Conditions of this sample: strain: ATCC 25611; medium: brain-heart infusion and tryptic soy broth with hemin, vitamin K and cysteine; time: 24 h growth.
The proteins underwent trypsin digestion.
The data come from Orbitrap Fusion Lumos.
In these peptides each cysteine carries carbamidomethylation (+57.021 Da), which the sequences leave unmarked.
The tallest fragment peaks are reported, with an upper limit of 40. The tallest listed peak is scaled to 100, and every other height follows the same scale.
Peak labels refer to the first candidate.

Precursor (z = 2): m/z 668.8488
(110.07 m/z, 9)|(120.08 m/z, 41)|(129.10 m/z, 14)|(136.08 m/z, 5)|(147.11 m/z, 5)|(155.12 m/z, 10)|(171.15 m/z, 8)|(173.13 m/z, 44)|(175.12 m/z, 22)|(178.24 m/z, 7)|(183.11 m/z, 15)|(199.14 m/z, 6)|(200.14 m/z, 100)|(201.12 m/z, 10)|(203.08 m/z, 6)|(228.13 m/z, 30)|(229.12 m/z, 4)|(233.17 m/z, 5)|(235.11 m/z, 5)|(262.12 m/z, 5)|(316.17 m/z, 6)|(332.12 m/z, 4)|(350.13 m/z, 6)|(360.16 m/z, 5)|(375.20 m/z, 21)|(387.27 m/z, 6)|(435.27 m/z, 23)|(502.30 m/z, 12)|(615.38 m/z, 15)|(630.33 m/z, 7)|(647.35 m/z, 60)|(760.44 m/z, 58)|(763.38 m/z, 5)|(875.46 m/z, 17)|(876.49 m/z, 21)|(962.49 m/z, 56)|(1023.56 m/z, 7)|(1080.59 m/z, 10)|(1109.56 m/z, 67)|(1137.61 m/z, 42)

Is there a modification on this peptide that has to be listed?
No modification to report.

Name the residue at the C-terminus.
Arginine, R.

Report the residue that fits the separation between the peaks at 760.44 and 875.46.
The gap is 115.02, which matches aspartate (D), residue mass 115.03.

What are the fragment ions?
- 120.08: imm(F)
- 175.12: y1+
- 200.14: a2+
- 201.12: int(DI-CO)
- 228.13: b2+
- 229.12: int(DI)
- 235.11: int(FS)
- 332.12: int(FSD-H2O)
- 350.13: int(FSD)
- 360.16: int(PDF)
- 375.20: b3+
- 435.27: y3+
- 630.33: y5-NH3+
- 647.35: y5+
- 760.44: y6+
- 875.46: y7+
- 962.49: y8+
- 1109.56: y9+

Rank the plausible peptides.
NLFSDIPDFIR (99%)

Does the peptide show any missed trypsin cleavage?
It has none.